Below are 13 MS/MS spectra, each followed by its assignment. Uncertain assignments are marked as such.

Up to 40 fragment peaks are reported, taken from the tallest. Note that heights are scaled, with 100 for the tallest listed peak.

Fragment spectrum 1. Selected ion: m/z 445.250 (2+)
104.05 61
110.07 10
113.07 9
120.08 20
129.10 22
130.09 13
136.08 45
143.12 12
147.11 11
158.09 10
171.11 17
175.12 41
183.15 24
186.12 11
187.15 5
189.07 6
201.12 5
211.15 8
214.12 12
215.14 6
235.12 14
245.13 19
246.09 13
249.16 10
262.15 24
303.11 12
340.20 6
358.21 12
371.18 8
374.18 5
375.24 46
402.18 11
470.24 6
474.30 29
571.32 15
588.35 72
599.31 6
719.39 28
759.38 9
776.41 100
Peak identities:
175.12 y1
262.15 y2
375.24 y3
474.30 y4
588.35 y5
719.39 y6
776.41 y7
171.11 b2
158.09 y1-NH3
245.13 y2-NH3
358.21 y3-NH3
571.32 y5-NH3
759.38 y7-NH3
143.12 a2
186.12 NV-CO internal
189.07 GM internal
201.12 LS internal
214.12 NV internal
246.09 MN internal
303.11 GMN internal
402.18 GMNV internal
104.05 immonium M
ID: LGMNVLSR
Conf.: secure
Close rivals: none
Monoisotopic mass: 888.4851 Da
From protein: CAAX prenyl protease (NCU03637, Q7RVV7)
Location: 366-373

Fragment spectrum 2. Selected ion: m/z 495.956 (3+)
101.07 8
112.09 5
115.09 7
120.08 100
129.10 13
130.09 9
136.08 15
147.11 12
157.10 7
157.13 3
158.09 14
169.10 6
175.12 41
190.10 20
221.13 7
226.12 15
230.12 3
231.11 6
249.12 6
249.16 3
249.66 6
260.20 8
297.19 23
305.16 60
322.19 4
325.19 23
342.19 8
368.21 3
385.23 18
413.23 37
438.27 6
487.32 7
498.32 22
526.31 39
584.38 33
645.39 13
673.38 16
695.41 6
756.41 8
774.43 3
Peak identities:
147.11 y1
260.20 y2
487.32 y5
584.38 y6
342.19 b3
413.23 b4
526.31 b5
673.38 b6
774.43 b7
129.10 y1-H2O
130.09 y1-NH3
695.41 y7-NH3
756.41 b7-H2O
385.23 a4
498.32 a5
645.39 a6
157.10 GV internal
169.10 PA internal
221.13 FT-CO internal
226.12 QP internal
230.12 TQ internal
231.11 FT-H2O internal
249.12 FT internal
325.19 PAGV internal
438.27 PAGVI internal
101.07 immonium Q
112.09 immonium R-NH3
120.08 immonium F
ID: RGQAIFTQPAGVIK
Conf.: secure
Close rivals: none
Monoisotopic mass: 1484.8463 Da
From protein: Uncharacterized protein (NCU07112, Q7S663)
Location: 192-205

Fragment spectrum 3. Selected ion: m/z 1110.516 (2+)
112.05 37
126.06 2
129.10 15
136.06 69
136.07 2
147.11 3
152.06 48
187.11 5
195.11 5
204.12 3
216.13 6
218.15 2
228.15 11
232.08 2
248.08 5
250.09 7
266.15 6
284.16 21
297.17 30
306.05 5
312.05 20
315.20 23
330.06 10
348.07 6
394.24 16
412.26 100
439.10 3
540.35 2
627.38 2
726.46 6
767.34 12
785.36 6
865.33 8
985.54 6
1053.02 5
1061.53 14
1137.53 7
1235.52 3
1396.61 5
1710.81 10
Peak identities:
147.11 y1
218.15 y2
315.20 y3
412.26 y4
540.35 y5
627.38 y6
726.46 y7
985.54 y10
228.15 b2
865.33 b8
1235.52 b12
129.10 y1-H2O
394.24 y4-H2O
297.17 b3-H3PO4
767.34 b8-H3PO4
1137.53 b12-H3PO4
1396.61 b15-H3PO4
1710.81 b18-H3PO4
1061.53 prec-H3PO4++
187.11 VS internal
195.11 PP internal
216.13 SK internal
266.15 PPA internal
ID: RAS(ph)PSGNDGVVDGSDVSKPPAK
Conf.: secure
Close rivals: none
Monoisotopic mass: 2219.0220 Da
From protein: Myb-like domain-containing protein (NCU01991, Q7SFP0)
Location: 575-596

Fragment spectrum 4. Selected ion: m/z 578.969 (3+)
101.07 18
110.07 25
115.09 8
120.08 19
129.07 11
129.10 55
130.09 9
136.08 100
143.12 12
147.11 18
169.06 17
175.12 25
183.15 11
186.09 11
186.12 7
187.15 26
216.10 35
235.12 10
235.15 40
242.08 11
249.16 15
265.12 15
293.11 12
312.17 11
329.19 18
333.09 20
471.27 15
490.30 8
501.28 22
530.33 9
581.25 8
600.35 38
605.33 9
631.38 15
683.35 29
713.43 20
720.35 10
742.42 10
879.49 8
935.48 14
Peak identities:
147.11 y1
530.33 y5
631.38 y6
186.09 b2
129.10 y1-H2O
130.09 y1-NH3
742.42 y7-NH3
169.06 b2-NH3
101.07 immonium Q
110.07 immonium H
ID: GQSAPHGMPLQTGLNVK
Conf.: probable
Close rivals: none
Monoisotopic mass: 1733.8883 Da
From protein: AMP-dependent synthetase/ligase domain-containing protein (NCU01170, Q1K863)
Location: 74-90

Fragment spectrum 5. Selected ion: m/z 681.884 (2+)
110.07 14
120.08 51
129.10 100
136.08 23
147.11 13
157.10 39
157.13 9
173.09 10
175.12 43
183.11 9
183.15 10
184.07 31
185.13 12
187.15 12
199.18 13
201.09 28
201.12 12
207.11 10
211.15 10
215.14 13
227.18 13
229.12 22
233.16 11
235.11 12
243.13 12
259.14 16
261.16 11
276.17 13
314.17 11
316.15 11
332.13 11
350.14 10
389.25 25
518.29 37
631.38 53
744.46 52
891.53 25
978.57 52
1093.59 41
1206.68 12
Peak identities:
175.12 y1
276.17 y2
389.25 y3
518.29 y4
631.38 y5
744.46 y6
891.53 y7
978.57 y8
1093.59 y9
1206.68 y10
157.10 b2
259.14 y2-NH3
129.10 a2
187.15 IT-CO internal
199.18 LI-CO internal
201.12 LD-CO internal
207.11 SF-CO internal
215.14 IT internal
227.18 LI internal
229.12 LD internal
233.16 FL-CO internal
235.11 SF internal
243.13 IE internal
261.16 FL internal
316.15 LDS internal
332.13 DSF-H2O internal
350.14 DSF internal
120.08 immonium F
ID: GVLDSFLIEITR
Conf.: secure
Close rivals: none
Monoisotopic mass: 1361.7555 Da
From protein: 6-phosphogluconate dehydrogenase, decarboxylating (ppm-2, Q7SFZ4)
Location: 227-238

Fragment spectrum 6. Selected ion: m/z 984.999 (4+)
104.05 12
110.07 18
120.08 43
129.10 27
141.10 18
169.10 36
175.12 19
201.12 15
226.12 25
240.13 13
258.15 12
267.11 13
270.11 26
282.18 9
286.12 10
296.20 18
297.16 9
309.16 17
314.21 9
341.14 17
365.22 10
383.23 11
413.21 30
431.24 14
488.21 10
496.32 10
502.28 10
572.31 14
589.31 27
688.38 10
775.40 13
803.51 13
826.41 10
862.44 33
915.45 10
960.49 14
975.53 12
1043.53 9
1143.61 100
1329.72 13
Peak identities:
175.12 y1
431.24 y4
502.28 y5
589.31 y6
688.38 y7
775.40 y8
862.44 y9
975.53 y10
1143.61 y12
572.31 y12++
1329.72 y14
201.12 b2
314.21 b3
296.20 b3-H2O
496.32 b5-H3PO4
803.51 b8-H3PO4
141.10 PA-CO internal
169.10 PA internal
240.13 GLS-H2O internal
258.15 GLS internal
270.11 PGD internal
282.18 PAI internal
341.14 PGDA internal
383.23 VSVP internal
488.21 PGDAF internal
104.05 immonium M
120.08 immonium F
ID: LSILS(ph)PPLTTSMDGLSASPGDAFLGVSVPAISSVSAGQAR
Conf.: uncertain
Close rivals: LSILSPPLTTSMDGLSAS(ph)PGDAFLGVSVPAISSVSAGQAR - outside chance
The fragments leave the site open.

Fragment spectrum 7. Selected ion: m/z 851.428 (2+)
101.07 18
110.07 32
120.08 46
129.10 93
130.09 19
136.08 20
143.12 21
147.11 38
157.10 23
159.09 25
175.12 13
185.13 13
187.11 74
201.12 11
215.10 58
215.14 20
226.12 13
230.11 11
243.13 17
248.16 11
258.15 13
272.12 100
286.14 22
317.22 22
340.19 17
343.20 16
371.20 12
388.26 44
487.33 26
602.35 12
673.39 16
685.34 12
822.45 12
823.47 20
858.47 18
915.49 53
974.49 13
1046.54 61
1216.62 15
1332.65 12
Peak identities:
147.11 y1
317.22 y3
388.26 y4
487.33 y5
602.35 y6
673.39 y7
858.47 y9
915.49 y10
1046.54 y11
215.10 b2
272.12 b3
371.20 b4
129.10 y1-H2O
130.09 y1-NH3
187.11 a2
343.20 a4
157.10 VG internal
286.14 DGI internal
101.07 immonium Q
ID: DVGVDGIMGGQADVAGLK
Conf.: secure
Close rivals: none
Monoisotopic mass: 1700.8403 Da
From protein: histidine kinase (os-1, Q1K908)
Location: 609-626

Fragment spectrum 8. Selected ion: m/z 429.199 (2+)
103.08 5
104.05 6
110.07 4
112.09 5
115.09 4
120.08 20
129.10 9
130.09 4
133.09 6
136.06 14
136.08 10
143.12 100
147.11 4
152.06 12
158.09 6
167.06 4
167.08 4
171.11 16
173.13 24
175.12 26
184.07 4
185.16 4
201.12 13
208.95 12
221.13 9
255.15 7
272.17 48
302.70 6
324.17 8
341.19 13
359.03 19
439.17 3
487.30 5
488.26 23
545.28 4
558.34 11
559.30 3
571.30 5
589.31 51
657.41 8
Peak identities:
175.12 y1
272.17 y2
439.17 y3
171.11 b2
158.09 y1-NH3
255.15 y2-NH3
341.19 y3-H3PO4
488.26 y4-H3PO4
589.31 y5-H3PO4
143.12 a2
112.09 immonium R-NH3
120.08 immonium F
ID: GITFS(ph)PR
Conf.: secure
Close rivals: none
Monoisotopic mass: 856.3844 Da
From protein: C2H2-type domain-containing protein (NCU06487, Q7RYI7)
Location: 241-247

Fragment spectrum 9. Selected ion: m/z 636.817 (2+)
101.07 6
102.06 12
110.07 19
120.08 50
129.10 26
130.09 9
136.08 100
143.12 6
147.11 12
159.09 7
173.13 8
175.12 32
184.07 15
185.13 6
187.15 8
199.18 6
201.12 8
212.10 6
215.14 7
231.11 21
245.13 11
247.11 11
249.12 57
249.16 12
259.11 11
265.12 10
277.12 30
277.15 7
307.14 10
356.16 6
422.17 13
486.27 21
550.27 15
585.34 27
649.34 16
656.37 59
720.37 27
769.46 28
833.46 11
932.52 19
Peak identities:
175.12 y1
550.27 y4
649.34 y5
720.37 y6
833.46 y7
277.12 b2
486.27 y4-CH4SO
585.34 y5-CH4SO
656.37 y6-CH4SO
769.46 y7-CH4SO
932.52 y8-CH4SO
259.11 b2-H2O
422.17 b3-H2O
102.06 a1
249.12 a2
185.13 LA internal
249.16 YL-CO internal
277.15 YL internal
120.08 immonium F
136.08 immonium Y
ID: EFYLAVLM(ox)DR
Conf.: secure
Close rivals: none
Monoisotopic mass: 1271.6220 Da
From protein: Succinate--CoA ligase [ADP-forming] subunit beta, mitochondrial (tca-9, Q9P567)
Location: 150-159

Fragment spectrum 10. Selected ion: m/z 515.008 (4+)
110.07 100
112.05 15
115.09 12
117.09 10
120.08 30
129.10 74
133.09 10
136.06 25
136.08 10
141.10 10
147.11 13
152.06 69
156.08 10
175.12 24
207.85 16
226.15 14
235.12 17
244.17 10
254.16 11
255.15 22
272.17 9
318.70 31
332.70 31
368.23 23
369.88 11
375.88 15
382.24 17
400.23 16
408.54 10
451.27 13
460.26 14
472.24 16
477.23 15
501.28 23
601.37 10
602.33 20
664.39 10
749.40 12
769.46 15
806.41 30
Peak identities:
175.12 y1
272.17 y2
400.23 y4
501.28 y5
602.33 y6
749.40 y7
806.41 y8
472.24 y9++
664.39 b5
332.70 b5++
382.24 b6++
254.16 y2-H2O
255.15 y2-NH3
460.26 b8-H3PO4++
235.12 PH internal
110.07 immonium H
120.08 immonium F
ID: RKLEHVSS(ph)PHGFTTGAPR
Conf.: favoured
Close rivals: RKLEHVS(ph)SPHGFTTGAPR - outside chance
The fragments leave the site open.
From protein: EDC4-like protein pdc1 beta-propeller domain-containing protein (NCU05375, V5IPU5)
Location: 396-413

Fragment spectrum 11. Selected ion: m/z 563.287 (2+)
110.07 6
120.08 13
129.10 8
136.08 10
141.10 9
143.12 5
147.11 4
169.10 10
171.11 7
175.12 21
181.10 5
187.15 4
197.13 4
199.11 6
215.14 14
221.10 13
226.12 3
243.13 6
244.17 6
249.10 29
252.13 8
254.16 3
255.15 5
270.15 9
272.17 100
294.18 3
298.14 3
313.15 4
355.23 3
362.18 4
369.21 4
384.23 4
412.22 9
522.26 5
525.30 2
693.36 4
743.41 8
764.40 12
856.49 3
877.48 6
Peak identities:
175.12 y1
693.36 y5
764.40 y6
877.48 y7
249.10 b2
362.18 b3
221.10 a2
110.07 immonium H
120.08 immonium F
ID: (pyro)-QHIAEFLER
Conf.: secure
Close rivals: none
Monoisotopic mass: 1124.5615 Da
From protein: Glutamate pyruvate transaminase (ala, Q7RZ96)
Location: 208-216

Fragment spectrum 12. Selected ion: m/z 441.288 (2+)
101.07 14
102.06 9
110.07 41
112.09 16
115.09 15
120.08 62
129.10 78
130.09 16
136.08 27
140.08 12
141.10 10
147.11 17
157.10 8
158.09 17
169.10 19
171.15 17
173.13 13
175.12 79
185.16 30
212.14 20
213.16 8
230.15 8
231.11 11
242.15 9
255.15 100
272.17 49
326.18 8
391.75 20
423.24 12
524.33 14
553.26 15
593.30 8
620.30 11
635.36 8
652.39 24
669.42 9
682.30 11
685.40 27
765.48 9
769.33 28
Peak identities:
175.12 y1
272.17 y2
669.42 y5
391.75 y6++
213.16 b2
158.09 y1-NH3
255.15 y2-NH3
524.33 y4-NH3
652.39 y5-NH3
765.48 y6-NH3
185.16 a2
101.07 immonium Q
112.09 immonium R-NH3
ID: VLQLRPR
Conf.: secure
Close rivals: none
Monoisotopic mass: 880.5607 Da
From protein: Karyopherin (NCU06355, Q7S9V1)
Location: 272-278

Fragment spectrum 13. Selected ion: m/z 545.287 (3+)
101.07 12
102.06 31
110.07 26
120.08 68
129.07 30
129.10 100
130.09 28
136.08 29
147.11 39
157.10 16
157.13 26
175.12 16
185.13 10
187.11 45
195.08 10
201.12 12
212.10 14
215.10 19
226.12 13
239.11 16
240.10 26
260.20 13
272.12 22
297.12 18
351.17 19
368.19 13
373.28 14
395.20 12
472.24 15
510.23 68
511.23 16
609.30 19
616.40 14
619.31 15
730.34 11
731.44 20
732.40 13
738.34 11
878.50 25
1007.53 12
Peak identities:
147.11 y1
260.20 y2
373.28 y3
616.40 y5
731.44 y6
878.50 y7
129.10 y1-H2O
130.09 y1-NH3
239.11 b2-H2O
240.10 b2-NH3
297.12 b3-NH3
395.20 b4-H2O
510.23 b5-H2O
609.30 b6-H2O
738.34 b7-H2O
101.07 a1
157.10 GV internal
187.11 VD-CO internal
215.10 VD internal
272.12 GVD internal
472.24 DDKL internal
102.06 immonium E
120.08 immonium F
ID: QQGVDVEFDDKLLK
Conf.: secure
Close rivals: none
Monoisotopic mass: 1632.8359 Da
From protein: Ubiquitin-activating enzyme E1 1 (NCU04370, Q7RWR0)
Location: 347-360

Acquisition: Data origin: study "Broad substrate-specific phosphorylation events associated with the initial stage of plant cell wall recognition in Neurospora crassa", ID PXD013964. Sample from Neurospora crassa. Proteins were subjected to digestion with trypsin. Recorded on Q Exactive.